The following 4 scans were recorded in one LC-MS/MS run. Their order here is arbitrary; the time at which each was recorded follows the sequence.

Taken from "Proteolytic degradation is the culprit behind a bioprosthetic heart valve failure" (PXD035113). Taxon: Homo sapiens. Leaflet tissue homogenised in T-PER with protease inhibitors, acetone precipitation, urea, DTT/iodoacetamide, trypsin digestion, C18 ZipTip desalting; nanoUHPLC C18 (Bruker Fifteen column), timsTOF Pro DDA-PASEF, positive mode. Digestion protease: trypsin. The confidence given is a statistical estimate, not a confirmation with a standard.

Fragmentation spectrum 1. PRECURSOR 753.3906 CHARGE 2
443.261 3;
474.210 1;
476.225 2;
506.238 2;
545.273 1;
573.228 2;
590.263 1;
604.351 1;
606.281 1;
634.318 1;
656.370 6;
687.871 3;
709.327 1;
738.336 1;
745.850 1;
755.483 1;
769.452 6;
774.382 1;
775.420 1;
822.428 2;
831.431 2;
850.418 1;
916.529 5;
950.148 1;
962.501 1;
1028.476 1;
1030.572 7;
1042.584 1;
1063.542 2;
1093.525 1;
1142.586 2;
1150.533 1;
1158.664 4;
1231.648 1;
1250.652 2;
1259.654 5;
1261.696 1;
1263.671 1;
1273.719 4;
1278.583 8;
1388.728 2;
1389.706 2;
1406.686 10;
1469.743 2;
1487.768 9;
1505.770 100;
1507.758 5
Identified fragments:
- y6+, 656.370
- y7+, 769.452
- y8+, 916.529
- y9+, 1030.572
- y10+, 1158.664
- y12++, 687.871
- b4+, 476.225
- b5+, 590.263
- b7+, 850.418
- b9+, 1063.542
- b11+, 1259.654
- b5-NH3+, 573.228
- b10-H2O+, 1142.586
First choice: MTDKNFLGRPVEV, 0.99
RT: 22.9 min

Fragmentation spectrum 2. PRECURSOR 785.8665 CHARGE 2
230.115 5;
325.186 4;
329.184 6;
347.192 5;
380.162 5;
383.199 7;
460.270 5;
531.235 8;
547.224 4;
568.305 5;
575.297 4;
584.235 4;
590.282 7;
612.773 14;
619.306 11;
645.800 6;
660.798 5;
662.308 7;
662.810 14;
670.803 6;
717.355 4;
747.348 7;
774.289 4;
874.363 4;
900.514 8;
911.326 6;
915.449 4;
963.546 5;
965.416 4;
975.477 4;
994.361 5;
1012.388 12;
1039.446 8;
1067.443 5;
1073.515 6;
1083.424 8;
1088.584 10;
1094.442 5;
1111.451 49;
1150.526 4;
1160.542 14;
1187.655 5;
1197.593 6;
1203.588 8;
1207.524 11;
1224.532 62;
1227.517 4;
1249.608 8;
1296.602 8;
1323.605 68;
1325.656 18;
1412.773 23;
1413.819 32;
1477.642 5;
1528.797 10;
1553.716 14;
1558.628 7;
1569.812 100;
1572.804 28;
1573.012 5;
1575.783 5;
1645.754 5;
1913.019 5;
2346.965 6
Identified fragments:
- y3+, 347.192
- y4+, 460.270
- b6+, 774.289
- b7+, 911.326
- b8+, 1012.388
- b9+, 1111.451
- b10+, 1224.532
- b10++, 612.773
- b11+, 1323.605
- b11++, 662.308
- y2-H2O+, 230.115
- y3-H2O+, 329.184
- b3-H2O+, 380.162
- b8-H2O+, 994.361
- b9-H2O++, 547.224
First choice: YSFC[+57.0215]TDHTVLVQT, 0.99
RT: 25.0 min

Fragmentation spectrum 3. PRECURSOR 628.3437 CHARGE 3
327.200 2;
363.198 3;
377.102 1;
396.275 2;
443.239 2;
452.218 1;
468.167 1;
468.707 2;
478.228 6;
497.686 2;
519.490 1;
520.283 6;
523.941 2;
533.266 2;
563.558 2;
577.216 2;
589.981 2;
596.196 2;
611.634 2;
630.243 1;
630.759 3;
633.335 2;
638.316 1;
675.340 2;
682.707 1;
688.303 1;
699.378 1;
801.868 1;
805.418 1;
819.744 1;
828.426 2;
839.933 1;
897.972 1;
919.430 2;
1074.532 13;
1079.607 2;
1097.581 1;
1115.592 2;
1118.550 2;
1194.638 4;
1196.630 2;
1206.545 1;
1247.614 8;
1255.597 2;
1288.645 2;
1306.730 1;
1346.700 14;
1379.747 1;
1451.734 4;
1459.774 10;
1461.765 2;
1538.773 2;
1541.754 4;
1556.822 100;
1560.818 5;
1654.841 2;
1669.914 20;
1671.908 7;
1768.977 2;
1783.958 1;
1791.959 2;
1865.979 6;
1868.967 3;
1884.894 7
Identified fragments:
- y3+, 363.198
- y4+, 478.228
- y10+, 1247.614
- y11+, 1346.700
- y12+, 1459.774
- y13+, 1556.822
- y14+, 1669.914
- y15+, 1783.958
- b3+, 327.200
First choice: VNLPIVERPVC[+57.0215]KDSTR, 0.99
RT: 19.0 min

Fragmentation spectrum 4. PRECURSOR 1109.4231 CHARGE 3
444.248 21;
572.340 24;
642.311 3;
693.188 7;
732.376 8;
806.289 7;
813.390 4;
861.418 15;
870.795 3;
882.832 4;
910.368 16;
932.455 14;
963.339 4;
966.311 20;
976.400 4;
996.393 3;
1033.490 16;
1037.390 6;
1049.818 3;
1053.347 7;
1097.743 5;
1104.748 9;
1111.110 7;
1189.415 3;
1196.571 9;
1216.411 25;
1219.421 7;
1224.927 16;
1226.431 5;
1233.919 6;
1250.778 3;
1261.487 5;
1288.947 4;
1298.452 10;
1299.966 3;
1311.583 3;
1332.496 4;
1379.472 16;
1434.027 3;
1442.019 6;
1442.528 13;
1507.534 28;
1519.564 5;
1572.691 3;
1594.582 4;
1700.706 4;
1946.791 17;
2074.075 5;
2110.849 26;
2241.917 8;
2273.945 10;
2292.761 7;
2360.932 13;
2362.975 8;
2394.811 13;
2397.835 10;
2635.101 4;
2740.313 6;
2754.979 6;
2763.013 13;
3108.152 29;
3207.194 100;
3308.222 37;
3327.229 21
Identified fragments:
- y4+, 444.248
- y5+, 572.340
- y6+, 732.376
- y7+, 861.418
- y8+, 932.455
- y9+, 1033.490
- y10+, 1196.571
- y11+, 1311.583
- y13+, 1572.691
- y15++, 910.368
- y17+, 2110.849
- y18+, 2273.945
- y19+, 2360.932
- y24++, 1519.564
- b5+, 693.188
- b6+, 806.289
- b7+, 966.311
- b8+, 1053.347
- b9+, 1216.411
- b10+, 1379.472
- b11+, 1507.534
- b12+, 1594.582
- b18+, 2394.811
- b22++, 1442.019
- b24+, 3108.152
- b25+, 3207.194
- b22++ isotope, 1442.528
First choice: C[+57.0215]QC[+57.0215]DELC[+57.0215]SYYQSC[+57.0215]C[+57.0215]TDYTAEC[+57.0215]KPQVT, 0.99
RT: 24.9 min